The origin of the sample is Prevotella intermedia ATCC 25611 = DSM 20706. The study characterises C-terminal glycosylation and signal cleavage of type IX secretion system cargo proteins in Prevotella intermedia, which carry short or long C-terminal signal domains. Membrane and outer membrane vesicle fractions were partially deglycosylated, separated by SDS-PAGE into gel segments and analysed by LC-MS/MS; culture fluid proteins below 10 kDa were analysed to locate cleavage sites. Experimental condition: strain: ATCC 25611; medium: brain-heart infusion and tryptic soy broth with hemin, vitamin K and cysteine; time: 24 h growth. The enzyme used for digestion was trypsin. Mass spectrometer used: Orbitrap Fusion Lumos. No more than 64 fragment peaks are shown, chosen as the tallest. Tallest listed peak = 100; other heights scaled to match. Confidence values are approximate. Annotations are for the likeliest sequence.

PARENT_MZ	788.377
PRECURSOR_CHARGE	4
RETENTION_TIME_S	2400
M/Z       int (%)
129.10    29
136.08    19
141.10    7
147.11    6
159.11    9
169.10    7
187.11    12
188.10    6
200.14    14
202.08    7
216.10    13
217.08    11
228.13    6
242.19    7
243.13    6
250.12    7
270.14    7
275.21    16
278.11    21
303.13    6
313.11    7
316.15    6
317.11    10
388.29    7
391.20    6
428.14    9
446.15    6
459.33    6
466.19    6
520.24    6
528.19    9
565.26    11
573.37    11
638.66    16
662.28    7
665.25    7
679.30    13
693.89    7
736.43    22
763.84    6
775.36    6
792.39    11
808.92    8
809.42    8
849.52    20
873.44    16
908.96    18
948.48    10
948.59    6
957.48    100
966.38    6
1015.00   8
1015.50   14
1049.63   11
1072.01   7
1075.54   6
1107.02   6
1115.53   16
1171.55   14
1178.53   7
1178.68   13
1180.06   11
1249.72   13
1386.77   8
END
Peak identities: 147.11: y1 | 275.21: y2 | 388.29: y3 | 459.33: y4 | 573.37: y5 | 736.43: y6 | 849.52: y7 | 948.59: y8 | 1049.63: y9 | 1178.68: y10 | 1249.72: y11 | 1386.77: y12 | 693.89: y12^2 | 808.92: y14^2 | 873.44: y15^2 | 908.96: y16^2 | 957.48: y17^2 | 638.66: y17^3 | 1015.00: y18^2 | 1072.01: y19^2 | 1115.53: y20^2 | 1180.06: y21^2 | 187.11: b2 | 565.26: b5 | 679.30: b6 | 792.39: b7 | 129.10: y1-18 | 948.48: y17-18^2 | 1107.02: y20-17^2 | 1171.55: y21-17^2 | 169.10: b2-18 | 270.14: b3-18 | 662.28: b6-17 | 775.36: b7-17 | 159.11: a2 | 188.10: internal TN-28 | 200.14: internal NI-28 | 202.08: internal SN | 216.10: internal TN | 217.08: internal ES | 228.13: internal NI | 242.19: internal LK | 243.13: internal IE | 250.12: internal NY-28 | 278.11: internal NY | 303.13: internal STN | 317.11: internal SND | 391.20: internal YNI | 446.15: internal ESND | 466.19: internal STNY | 520.24: internal YNIE | 528.19: internal PAEDD | 665.25: internal PAEDDH | 136.08: Imm-Y | 809.42: y14^2+i | 1015.50: y18^2+i
Best candidate: VSTNYNIESNDPAEDDHAETVLYNALKK [very strong]
Modified residues: none
Bonds covered: 23 of 27
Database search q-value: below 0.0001
Precursor neutral mass: 3149.479 Da
Stretches of unproven order: V1-S2, T3-Y5